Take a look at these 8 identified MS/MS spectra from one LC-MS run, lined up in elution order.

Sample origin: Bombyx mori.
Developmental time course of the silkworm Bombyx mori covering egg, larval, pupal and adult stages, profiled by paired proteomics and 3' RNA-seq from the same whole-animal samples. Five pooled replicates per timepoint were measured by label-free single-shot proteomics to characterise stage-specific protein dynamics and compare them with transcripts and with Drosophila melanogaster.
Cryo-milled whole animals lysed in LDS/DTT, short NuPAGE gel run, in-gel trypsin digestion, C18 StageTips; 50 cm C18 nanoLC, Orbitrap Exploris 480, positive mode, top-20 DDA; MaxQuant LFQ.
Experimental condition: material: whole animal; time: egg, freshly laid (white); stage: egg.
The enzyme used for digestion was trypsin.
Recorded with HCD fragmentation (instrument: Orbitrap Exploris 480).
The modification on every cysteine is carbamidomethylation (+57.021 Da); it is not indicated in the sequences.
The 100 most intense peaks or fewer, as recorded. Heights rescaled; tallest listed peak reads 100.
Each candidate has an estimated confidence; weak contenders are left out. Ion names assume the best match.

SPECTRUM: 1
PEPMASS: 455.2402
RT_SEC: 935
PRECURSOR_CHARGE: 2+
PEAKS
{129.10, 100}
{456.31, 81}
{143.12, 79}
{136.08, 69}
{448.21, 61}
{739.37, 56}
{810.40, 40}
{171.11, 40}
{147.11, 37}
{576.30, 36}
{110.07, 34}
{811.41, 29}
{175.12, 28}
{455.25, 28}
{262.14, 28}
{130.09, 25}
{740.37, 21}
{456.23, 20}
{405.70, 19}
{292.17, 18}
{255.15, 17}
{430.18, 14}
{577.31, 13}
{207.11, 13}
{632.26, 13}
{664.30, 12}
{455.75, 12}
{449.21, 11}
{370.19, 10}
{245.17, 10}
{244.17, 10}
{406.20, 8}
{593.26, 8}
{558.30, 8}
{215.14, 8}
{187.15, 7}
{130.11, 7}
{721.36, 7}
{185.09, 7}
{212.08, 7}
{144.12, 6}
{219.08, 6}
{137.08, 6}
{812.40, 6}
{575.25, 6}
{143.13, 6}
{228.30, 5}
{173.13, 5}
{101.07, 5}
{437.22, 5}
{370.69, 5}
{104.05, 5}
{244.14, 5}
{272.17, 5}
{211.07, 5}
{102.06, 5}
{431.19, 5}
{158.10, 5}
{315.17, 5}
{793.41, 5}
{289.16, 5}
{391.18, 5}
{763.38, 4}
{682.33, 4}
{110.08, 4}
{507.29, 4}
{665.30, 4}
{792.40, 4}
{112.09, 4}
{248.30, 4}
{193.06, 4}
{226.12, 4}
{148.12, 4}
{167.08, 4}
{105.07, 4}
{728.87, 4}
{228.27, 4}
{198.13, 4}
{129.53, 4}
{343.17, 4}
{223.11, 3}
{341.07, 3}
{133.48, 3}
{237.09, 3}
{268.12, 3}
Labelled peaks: {"147.11": "y1", "262.14": "y2", "391.18": "y3", "448.21": "y4", "576.30": "y5", "739.37": "y6", "810.40": "y7", "405.70": "y7(2+)", "171.11": "b2", "129.10": "y1-H2O", "130.09": "y1-NH3", "558.30": "y5-H2O", "721.36": "y6-H2O", "792.40": "y7-H2O", "143.12": "a2", "292.17": "internal YK", "315.17": "internal KGE", "102.06": "imm E", "136.08": "imm Y", "130.11": "y1-H2O 13C", "137.08": "imm Y 13C", "144.12": "a2 13C", "148.12": "y1 13C", "406.20": "y7(2+) 13C", "449.21": "y4 13C", "577.31": "y5 13C", "740.37": "y6 13C", "811.41": "y7 13C"}
Best candidate: VAYKGEDK
Reliability: high, 99%
Modifications: none
Precursor mass error: +6.0 ppm
Share of listed intensity explained: 59%
Observed mass: 908.466 Da

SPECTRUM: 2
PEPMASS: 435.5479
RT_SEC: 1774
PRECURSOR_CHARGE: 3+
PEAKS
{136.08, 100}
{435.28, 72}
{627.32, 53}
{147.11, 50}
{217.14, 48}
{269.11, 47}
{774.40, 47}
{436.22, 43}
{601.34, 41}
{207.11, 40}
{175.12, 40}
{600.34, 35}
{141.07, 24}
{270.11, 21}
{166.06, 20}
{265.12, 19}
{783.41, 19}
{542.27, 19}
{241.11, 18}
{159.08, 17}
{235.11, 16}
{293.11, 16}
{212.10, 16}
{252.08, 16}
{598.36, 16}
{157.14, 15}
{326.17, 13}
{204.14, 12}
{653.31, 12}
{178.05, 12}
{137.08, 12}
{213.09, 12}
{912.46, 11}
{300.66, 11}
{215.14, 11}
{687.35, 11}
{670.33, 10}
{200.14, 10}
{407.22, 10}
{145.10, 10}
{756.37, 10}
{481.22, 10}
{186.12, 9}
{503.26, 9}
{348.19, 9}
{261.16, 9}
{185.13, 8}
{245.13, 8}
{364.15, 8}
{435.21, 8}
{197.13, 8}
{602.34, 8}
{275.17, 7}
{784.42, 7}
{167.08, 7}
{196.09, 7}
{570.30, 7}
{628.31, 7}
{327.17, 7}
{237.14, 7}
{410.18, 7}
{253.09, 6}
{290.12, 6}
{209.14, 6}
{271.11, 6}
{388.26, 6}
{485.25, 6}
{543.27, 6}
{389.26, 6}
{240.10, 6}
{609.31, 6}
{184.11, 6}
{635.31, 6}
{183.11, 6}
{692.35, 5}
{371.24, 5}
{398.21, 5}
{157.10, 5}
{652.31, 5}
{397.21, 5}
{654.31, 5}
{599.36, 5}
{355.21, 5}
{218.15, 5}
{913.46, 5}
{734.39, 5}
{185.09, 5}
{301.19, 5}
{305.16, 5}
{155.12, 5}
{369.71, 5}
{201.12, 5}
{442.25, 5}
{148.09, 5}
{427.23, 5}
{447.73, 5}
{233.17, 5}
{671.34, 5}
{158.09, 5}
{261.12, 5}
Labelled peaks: {"147.11": "y1", "261.16": "y2", "348.19": "y3", "485.25": "y4", "542.27": "y5", "670.33": "y6", "783.41": "y7", "912.46": "y8", "159.08": "b2", "635.31": "b6", "652.31": "y6-H2O", "653.31": "y6-NH3", "447.73": "y8-H2O(2+)", "141.07": "b2-H2O", "212.10": "b3-H2O", "364.15": "internal AYE", "410.18": "internal QGHS", "136.08": "imm Y", "137.08": "imm Y 13C", "543.27": "y5 13C", "671.34": "y6 13C", "784.42": "y7 13C", "913.46": "y8 13C"}
Best candidate: GTAYELQGHSNK
Reliability: high, 99%
Modifications: none
Precursor mass error: +4.7 ppm
Share of listed intensity explained: 26%
Observed mass: 1303.622 Da

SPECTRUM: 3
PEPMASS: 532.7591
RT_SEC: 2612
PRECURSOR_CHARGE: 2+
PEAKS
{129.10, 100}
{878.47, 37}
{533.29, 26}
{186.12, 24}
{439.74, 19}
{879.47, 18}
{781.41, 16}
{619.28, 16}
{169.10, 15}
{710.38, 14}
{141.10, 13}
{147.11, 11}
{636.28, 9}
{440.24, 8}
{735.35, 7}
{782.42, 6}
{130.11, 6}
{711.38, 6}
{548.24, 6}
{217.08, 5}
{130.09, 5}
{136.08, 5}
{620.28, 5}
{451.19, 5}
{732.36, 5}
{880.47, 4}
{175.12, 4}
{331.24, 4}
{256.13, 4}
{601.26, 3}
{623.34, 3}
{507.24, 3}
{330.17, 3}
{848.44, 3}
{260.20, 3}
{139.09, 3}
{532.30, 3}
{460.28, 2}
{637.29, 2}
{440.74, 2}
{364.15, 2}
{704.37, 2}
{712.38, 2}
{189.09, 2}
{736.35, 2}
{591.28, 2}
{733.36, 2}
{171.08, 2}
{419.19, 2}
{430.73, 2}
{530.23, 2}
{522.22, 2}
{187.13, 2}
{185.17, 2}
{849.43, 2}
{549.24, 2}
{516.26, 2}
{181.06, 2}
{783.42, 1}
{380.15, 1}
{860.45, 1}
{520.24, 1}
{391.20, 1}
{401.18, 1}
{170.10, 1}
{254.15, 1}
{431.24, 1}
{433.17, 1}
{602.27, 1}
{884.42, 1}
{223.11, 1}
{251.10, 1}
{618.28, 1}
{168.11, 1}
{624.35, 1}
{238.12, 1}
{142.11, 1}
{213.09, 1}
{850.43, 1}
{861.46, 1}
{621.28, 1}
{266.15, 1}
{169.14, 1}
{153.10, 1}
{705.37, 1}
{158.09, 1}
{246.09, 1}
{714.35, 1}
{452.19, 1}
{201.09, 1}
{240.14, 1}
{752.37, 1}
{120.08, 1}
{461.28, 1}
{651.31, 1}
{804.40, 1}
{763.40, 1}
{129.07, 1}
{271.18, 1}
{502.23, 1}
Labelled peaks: {"175.12": "y1", "507.24": "y4", "636.28": "y5", "735.35": "y6", "848.44": "y7", "217.08": "b2", "330.17": "b3", "158.09": "y1-NH3", "618.28": "y5-H2O", "189.09": "a2", "637.29": "y5 13C", "736.35": "y6 13C"}
Best candidate: TDLVETACR
Reliability: fairly high, 90%
Modifications: only the fixed ones
Precursor mass error: +6.4 ppm
Share of listed intensity explained: 8%
Observed mass: 1063.504 Da

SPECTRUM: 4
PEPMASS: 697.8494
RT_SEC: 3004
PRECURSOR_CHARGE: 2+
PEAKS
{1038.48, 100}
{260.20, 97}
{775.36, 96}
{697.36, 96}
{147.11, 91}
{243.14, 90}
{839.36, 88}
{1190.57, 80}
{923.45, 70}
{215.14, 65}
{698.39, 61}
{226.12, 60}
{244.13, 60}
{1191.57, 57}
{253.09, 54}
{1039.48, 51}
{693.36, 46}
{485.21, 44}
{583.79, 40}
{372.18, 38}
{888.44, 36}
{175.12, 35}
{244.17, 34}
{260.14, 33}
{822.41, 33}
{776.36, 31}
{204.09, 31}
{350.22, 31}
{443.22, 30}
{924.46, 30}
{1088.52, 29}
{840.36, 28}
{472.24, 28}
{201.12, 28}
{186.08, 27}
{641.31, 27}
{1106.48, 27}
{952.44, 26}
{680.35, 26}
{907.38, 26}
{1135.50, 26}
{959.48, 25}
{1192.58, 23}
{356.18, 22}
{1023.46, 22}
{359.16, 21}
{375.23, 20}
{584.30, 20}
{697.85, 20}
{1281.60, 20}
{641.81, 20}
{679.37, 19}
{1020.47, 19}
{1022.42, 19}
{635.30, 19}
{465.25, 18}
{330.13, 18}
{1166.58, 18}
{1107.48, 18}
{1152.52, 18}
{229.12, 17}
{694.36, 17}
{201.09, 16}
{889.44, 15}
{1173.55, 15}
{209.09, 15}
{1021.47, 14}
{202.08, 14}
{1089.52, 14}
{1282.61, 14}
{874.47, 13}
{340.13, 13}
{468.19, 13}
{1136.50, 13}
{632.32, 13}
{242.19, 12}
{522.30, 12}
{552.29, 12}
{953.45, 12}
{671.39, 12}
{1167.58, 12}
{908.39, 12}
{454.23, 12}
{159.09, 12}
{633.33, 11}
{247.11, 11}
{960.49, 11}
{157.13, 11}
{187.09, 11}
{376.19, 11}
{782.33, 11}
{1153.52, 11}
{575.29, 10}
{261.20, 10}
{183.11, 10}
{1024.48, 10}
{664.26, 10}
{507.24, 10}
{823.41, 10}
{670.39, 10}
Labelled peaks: {"147.11": "y1", "260.20": "y2", "375.23": "y3", "522.30": "y4", "693.36": "y6", "822.41": "y7", "923.45": "y8", "1038.48": "y9", "1166.58": "y10", "583.79": "y10(2+)", "1281.60": "y11", "641.31": "y11(2+)", "229.12": "b2", "472.24": "b4", "1020.47": "b9", "1135.50": "b10", "242.19": "y2-H2O", "454.23": "b4-H2O", "201.12": "a2", "697.85": "precursor(2+)", "359.16": "internal DKD", "376.19": "internal FDL", "261.20": "y2 13C", "584.30": "y10(2+) 13C", "641.81": "y11(2+) 13C", "694.36": "y6 13C", "823.41": "y7 13C", "924.46": "y8 13C", "1021.47": "b9 13C", "1039.48": "y9 13C", "1136.50": "b10 13C", "1167.58": "y10 13C", "1282.61": "y11 13C"}
Best candidate: IDKDTEGNFDLK
Reliability: high, 99%
Modifications: none
Precursor mass error: +8.4 ppm
Share of listed intensity explained: 34%
Observed mass: 1393.684 Da

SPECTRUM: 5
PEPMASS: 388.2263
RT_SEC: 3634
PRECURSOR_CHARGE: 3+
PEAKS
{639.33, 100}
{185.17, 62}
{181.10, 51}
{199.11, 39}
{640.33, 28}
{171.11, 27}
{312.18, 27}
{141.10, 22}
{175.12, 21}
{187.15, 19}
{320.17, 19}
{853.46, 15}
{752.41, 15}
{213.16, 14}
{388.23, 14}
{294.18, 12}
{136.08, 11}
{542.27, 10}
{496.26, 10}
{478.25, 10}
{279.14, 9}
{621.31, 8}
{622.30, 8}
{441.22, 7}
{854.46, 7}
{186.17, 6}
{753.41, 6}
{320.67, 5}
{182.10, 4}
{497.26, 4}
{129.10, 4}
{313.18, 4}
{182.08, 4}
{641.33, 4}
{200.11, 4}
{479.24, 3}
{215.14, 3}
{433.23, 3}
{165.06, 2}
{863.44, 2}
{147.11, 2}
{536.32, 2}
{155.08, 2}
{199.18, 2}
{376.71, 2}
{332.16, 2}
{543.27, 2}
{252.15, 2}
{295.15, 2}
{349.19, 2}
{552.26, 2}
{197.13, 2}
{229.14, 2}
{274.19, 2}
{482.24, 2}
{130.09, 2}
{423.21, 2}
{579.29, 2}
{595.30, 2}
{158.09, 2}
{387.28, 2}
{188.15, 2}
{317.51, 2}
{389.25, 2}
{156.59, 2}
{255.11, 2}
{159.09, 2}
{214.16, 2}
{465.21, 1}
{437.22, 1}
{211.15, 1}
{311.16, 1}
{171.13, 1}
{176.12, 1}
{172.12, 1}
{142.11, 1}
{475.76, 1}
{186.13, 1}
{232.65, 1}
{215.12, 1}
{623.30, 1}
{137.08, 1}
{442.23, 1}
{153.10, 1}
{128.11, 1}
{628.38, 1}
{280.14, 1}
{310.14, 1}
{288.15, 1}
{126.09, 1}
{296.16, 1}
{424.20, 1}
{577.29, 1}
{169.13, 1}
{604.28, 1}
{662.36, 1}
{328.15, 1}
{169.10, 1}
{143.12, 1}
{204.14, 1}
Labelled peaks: {"175.12": "y1", "312.18": "y2", "156.59": "y2(2+)", "441.22": "y3", "542.27": "y4", "639.33": "y5", "320.17": "y5(2+)", "752.41": "y6", "376.71": "y6(2+)", "853.46": "y7", "475.76": "y8(2+)", "317.51": "y8(3+)", "213.16": "b2", "158.09": "y1-NH3", "295.15": "y2-NH3", "423.21": "y3-H2O", "621.31": "y5-H2O", "622.30": "y5-NH3", "311.16": "y5-H2O(2+)", "185.17": "a2", "388.23": "precursor(3+)", "171.11": "internal PT-CO", "181.10": "internal PT-H2O", "187.15": "internal TI-CO", "197.13": "internal TI-H2O", "199.11": "internal PT", "211.15": "internal LP", "215.14": "internal TI", "310.14": "internal PTE-H2O", "328.15": "internal PTE", "465.21": "internal PTEH", "172.12": "internal PT-CO 13C", "176.12": "y1 13C", "182.10": "internal PT-H2O 13C", "186.17": "a2 13C", "188.15": "internal TI-CO 13C", "200.11": "internal PT 13C", "214.16": "b2 13C", "313.18": "y2 13C", "320.67": "y5(2+) 13C", "442.23": "y3 13C", "543.27": "y4 13C", "623.30": "y5-NH3 13C", "640.33": "y5 13C", "641.33": "y5 13C2", "753.41": "y6 13C", "854.46": "y7 13C"}
Best candidate: VLPTIPTEHR
Reliability: high, 99%
Modifications: none
Precursor mass error: +5.5 ppm
Share of listed intensity explained: 78%
Observed mass: 1161.657 Da

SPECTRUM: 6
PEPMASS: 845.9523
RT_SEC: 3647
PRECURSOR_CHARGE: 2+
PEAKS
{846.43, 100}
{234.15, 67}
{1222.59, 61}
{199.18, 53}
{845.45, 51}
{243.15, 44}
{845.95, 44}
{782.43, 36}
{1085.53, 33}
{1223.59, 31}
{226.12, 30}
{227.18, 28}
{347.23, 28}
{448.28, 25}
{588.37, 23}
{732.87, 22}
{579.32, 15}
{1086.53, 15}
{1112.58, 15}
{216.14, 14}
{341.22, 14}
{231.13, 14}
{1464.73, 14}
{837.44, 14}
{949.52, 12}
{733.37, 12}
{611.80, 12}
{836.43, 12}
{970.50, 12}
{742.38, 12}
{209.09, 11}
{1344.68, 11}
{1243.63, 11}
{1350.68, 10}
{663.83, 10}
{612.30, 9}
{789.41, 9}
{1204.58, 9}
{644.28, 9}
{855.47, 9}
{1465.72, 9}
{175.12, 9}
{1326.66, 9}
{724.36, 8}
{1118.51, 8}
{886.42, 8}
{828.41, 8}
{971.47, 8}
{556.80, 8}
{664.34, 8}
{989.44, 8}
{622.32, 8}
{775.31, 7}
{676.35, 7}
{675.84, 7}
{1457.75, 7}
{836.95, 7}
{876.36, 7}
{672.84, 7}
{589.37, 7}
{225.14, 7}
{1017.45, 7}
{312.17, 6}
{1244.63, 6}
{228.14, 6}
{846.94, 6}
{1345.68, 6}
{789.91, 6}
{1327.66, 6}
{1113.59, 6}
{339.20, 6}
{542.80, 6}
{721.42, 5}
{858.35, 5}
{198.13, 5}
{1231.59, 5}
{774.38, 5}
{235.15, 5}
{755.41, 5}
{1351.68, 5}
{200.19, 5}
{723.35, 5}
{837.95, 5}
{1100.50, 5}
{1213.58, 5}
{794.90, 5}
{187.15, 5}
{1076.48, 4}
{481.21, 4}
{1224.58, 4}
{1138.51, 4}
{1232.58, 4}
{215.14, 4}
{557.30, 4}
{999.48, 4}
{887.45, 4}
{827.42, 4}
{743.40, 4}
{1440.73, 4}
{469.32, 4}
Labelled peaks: {"234.15": "y2", "347.23": "y3", "448.28": "y4", "579.32": "y5", "742.38": "y6", "855.47": "y7", "970.50": "y8", "1085.53": "y9", "1222.59": "y10", "611.80": "y10(2+)", "1350.68": "y11", "675.84": "y11(2+)", "1464.73": "y12", "732.87": "y12(2+)", "789.41": "y13(2+)", "227.18": "b2", "341.22": "b3", "469.32": "b4", "836.43": "b7", "949.52": "b8", "1112.58": "b9", "556.80": "b9(2+)", "1243.63": "b10", "622.32": "b10(2+)", "1344.68": "b11", "672.84": "b11(2+)", "1457.75": "b12", "216.14": "y2-H2O", "1204.58": "y10-H2O", "724.36": "y12-NH3(2+)", "588.37": "b5-H2O", "1326.66": "b11-H2O", "663.83": "b11-H2O(2+)", "1440.73": "b12-NH3", "199.18": "a2", "836.95": "precursor-H2O(2+)", "837.44": "precursor-NH3(2+)", "845.95": "precursor(2+)", "187.15": "internal TL-CO", "215.14": "internal TL", "228.14": "internal IN", "243.15": "internal NK", "481.21": "internal HDDL", "200.19": "a2 13C", "235.15": "y2 13C", "557.30": "b9(2+) 13C", "589.37": "b5-H2O 13C", "612.30": "y10(2+) 13C", "664.34": "b11-H2O(2+) 13C", "676.35": "y11(2+) 13C", "733.37": "y12(2+) 13C", "789.91": "y13(2+) 13C", "837.95": "precursor-NH3(2+) 13C", "1086.53": "y9 13C", "1113.59": "b9 13C", "1223.59": "y10 13C", "1244.63": "b10 13C", "1327.66": "b11-H2O 13C", "1345.68": "b11 13C", "1351.68": "y11 13C"}
Best candidate: IINKHDDLYMTLSK
Reliability: high, 99%
Modifications: none
Precursor mass error: +8.3 ppm
Share of listed intensity explained: 66%
Observed mass: 1689.890 Da

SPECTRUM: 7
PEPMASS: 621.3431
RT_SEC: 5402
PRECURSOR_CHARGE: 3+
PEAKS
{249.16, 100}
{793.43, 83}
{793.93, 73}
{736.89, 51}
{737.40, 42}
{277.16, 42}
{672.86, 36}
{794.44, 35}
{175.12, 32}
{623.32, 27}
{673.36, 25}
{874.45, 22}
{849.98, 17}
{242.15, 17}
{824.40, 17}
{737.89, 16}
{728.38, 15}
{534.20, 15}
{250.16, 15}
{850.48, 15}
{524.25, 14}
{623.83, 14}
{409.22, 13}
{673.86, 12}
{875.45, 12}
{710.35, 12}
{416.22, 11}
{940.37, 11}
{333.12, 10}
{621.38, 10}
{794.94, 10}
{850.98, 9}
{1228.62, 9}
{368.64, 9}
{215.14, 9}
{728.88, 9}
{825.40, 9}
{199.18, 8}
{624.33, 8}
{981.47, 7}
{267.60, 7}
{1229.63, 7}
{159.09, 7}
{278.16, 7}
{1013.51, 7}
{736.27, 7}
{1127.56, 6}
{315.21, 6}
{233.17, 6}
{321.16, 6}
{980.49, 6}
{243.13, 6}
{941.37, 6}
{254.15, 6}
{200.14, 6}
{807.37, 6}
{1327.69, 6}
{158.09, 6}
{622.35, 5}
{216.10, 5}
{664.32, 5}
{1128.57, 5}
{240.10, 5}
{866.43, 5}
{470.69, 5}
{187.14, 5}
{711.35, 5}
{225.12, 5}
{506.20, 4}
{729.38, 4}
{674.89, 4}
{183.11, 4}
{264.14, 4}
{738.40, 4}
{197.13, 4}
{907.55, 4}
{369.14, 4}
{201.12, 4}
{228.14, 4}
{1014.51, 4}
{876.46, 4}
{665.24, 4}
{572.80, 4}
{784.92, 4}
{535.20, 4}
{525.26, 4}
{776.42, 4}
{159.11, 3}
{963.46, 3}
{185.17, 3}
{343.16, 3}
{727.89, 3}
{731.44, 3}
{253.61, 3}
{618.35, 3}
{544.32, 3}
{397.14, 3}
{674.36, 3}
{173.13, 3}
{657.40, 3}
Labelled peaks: {"175.12": "y1", "874.45": "y6", "572.80": "y8(2+)", "623.32": "y9(2+)", "672.86": "y10(2+)", "736.89": "y11(2+)", "793.43": "y12(2+)", "849.98": "y13(2+)", "277.16": "b2", "158.09": "y1-NH3", "321.16": "y2-NH3", "1127.56": "y8-NH3", "1228.62": "y9-NH3", "1327.69": "y10-NH3", "727.89": "y11-H2O(2+)", "728.38": "y11-NH3(2+)", "784.92": "y12-NH3(2+)", "249.16": "a2", "173.13": "internal VT-CO", "183.11": "internal VT-H2O", "200.14": "internal QV-CO", "201.12": "internal VT", "216.10": "internal TN", "228.14": "internal QV", "242.15": "internal LQ", "250.16": "a2 13C", "278.16": "b2 13C", "623.83": "y9(2+) 13C", "624.33": "y9(2+) 13C2", "673.36": "y10(2+) 13C", "673.86": "y10(2+) 13C2", "674.36": "y10(2+) 13C3", "728.88": "y11-NH3(2+) 13C", "729.38": "y11-NH3(2+) 13C2", "737.40": "y11(2+) 13C", "737.89": "y11(2+) 13C2", "793.93": "y12(2+) 13C", "794.44": "y12(2+) 13C2", "794.94": "y12(2+) 13C3", "850.48": "y13(2+) 13C", "850.98": "y13(2+) 13C2", "875.45": "y6 13C", "876.46": "y6 13C2", "1128.57": "y8-NH3 13C", "1229.63": "y9-NH3 13C"}
Best candidate: YLLQVTNRPIYYYR
Reliability: high, 99%
Modifications: none
Precursor mass error: +10.1 ppm
Share of listed intensity explained: 71%
Observed mass: 1861.007 Da

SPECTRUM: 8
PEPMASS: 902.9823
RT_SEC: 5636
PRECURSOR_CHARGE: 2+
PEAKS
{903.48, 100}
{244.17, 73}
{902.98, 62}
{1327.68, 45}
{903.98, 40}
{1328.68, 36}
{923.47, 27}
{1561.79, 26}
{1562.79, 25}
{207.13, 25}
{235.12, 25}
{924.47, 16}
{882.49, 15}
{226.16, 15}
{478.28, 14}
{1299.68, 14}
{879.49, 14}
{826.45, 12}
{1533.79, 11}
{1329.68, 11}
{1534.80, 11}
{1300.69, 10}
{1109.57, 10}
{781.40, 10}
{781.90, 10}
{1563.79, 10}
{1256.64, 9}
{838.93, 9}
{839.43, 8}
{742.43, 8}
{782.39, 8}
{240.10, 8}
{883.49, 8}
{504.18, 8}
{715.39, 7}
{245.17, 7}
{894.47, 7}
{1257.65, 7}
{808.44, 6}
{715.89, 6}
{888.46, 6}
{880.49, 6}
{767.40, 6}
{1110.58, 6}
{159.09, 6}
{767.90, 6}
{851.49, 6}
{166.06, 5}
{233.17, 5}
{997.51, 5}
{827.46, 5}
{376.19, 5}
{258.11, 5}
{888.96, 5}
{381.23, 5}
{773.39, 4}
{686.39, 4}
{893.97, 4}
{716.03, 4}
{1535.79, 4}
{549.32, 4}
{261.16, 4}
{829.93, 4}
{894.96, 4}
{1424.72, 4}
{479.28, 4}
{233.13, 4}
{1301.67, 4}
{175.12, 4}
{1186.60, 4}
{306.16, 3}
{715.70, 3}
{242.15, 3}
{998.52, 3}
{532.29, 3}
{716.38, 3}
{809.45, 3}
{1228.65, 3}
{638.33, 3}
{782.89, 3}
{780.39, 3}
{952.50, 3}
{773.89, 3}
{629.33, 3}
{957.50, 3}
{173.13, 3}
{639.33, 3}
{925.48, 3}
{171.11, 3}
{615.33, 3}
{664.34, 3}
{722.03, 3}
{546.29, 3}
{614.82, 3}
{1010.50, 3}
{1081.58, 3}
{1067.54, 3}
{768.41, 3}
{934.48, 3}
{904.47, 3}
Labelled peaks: {"244.17": "y2", "381.23": "y3", "478.28": "y4", "549.32": "y5", "882.49": "y8", "997.51": "y9", "715.39": "y12(2+)", "261.16": "b2", "376.19": "b3", "808.44": "b6", "923.47": "b7", "1010.50": "b8", "1109.57": "b9", "1256.64": "b10", "1327.68": "b11", "664.34": "b11(2+)", "1424.72": "b12", "1561.79": "b13", "781.40": "b13(2+)", "829.93": "b14(2+)", "226.16": "y2-H2O", "532.29": "y5-NH3", "546.29": "b9-H2O(2+)", "233.17": "a2", "1081.58": "a9", "1228.65": "a10", "1299.68": "a11", "1533.79": "a13", "893.97": "precursor-H2O(2+)", "894.47": "precursor-NH3(2+)", "902.98": "precursor(2+)", "207.13": "internal PH-CO", "235.12": "internal PH", "306.16": "internal APH", "245.17": "y2 13C", "479.28": "y4 13C", "715.89": "y12(2+) 13C", "781.90": "b13(2+) 13C", "809.45": "b6 13C", "883.49": "y8 13C", "903.48": "precursor(2+) 13C", "903.98": "precursor(2+) 13C2", "904.47": "precursor(2+) 13C3", "924.47": "b7 13C", "925.48": "b7 13C2", "998.52": "y9 13C", "1110.58": "b9 13C", "1257.65": "b10 13C", "1300.69": "a11 13C", "1328.68": "b11 13C", "1329.68": "b11 13C2", "1534.80": "a13 13C", "1535.79": "a13 13C2", "1562.79": "b13 13C", "1563.79": "b13 13C2"}
Best candidate: FLDYLRDSVFAPHPK
Reliability: high, 98%
Modifications: none
Precursor mass error: +10.7 ppm
Share of listed intensity explained: 78%
Observed mass: 1803.950 Da